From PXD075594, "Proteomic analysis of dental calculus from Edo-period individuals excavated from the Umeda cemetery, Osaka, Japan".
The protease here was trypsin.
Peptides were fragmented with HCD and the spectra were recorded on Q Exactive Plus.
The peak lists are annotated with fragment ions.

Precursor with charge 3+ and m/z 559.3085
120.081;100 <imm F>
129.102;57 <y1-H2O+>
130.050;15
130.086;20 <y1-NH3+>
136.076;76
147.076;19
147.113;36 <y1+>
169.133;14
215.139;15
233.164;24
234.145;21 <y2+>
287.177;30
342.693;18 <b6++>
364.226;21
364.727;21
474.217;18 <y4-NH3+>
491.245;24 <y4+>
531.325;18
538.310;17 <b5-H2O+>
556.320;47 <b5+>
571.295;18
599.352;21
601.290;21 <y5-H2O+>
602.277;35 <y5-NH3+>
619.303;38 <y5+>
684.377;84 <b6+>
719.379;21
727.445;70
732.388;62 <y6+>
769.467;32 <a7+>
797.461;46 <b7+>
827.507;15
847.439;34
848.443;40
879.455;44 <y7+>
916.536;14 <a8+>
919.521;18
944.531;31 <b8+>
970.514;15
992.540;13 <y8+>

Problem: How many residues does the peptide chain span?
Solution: A total of 14 residues.

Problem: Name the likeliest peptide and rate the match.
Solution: IARNTQLFIQQESK
Estimated probability: 0.99

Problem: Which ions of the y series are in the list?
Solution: y1, y2, y4, y5, y6, y7 and y8.

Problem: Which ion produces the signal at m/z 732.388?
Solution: The ion y6+ accounts for m/z 732.388: the last 6 residues (IQQESK), charge 1+.

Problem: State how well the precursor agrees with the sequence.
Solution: Compared with the calculated m/z (559.3090), the error amounts to -1.0 ppm.